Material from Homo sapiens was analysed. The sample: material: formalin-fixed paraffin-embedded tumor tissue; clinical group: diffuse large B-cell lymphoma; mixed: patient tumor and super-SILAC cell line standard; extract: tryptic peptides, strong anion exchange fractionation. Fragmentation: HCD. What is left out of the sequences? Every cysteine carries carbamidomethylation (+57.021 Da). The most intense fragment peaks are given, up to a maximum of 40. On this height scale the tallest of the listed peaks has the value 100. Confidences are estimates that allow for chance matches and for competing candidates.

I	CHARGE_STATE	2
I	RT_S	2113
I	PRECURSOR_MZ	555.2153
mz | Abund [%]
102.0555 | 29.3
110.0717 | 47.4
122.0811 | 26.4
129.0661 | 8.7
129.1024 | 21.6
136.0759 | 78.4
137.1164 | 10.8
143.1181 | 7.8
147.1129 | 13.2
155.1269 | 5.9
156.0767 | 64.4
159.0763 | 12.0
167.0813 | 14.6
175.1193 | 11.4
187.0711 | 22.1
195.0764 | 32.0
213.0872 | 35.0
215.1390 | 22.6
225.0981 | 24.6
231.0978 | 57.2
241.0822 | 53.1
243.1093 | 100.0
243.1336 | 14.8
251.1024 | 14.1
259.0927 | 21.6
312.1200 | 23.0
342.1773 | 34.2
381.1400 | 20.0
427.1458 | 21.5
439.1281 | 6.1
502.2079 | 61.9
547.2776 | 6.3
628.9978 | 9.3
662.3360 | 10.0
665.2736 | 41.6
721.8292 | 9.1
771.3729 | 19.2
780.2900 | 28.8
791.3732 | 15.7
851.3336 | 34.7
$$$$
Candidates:
* EQ(+0.98)ADYCVSH (almost certain, 99%)
Modifications: deamidation on Q2; Calculated mass: 1108.4131 Da; Precursor mass error: +2.6 ppm; Share of listed intensity explained: 67%; Bond coverage: 6 of 8; Observed mass: 1108.416 Da
What each peak is:
* 156.0767 = y1
* 243.1093 = y2
* 342.1773 = y3
* 502.2079 = y4
* 665.2736 = y5
* 851.3336 = y7
* 259.0927 = b2
* 225.0981 = y2-H2O
* 241.0822 = b2-H2O
* 312.1200 = b3-H2O
* 427.1458 = b4-H2O
* 102.0555 = a1
* 231.0978 = a2
* 159.0763 = internal AD-CO
* 187.0711 = internal AD
* 439.1281 = internal DYC
* 110.0717 = immonium H
* 136.0759 = immonium Y